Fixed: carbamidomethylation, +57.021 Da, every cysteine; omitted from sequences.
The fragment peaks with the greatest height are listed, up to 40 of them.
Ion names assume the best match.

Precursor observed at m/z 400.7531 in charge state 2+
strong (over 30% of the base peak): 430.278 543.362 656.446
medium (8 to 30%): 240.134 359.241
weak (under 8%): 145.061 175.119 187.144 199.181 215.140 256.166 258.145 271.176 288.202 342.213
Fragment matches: 145.061 [b2] | 175.119 [y1] | 240.134 [b3-18] | 256.166 [internal-LAA] | 258.145 [b3] | 271.176 [y2-17] | 288.202 [y2] | 342.213 [y3-17] | 359.241 [y3] | 430.278 [y4] | 543.362 [y5] | 656.446 [y6]
Sequence: GSILAAIR
Assignment confidence: secure
Modified residues: none; Elemental formula: C35H65N11O10; Theoretical neutral mass: 799.4916 Da; Precursor mass error: +0.1 ppm; Matched intensity: 96%; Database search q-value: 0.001; Neutral mass: 799.492 Da

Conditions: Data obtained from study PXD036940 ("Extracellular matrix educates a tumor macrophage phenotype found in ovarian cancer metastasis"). Sample organism: Homo sapiens. Conditions of this sample: clinical group: ovarian cancer metastasis; extract: ECM enrichment, urea solubilization, trypsin digest. Cleaved with trypsin. The instrument in this experiment was Q Exactive.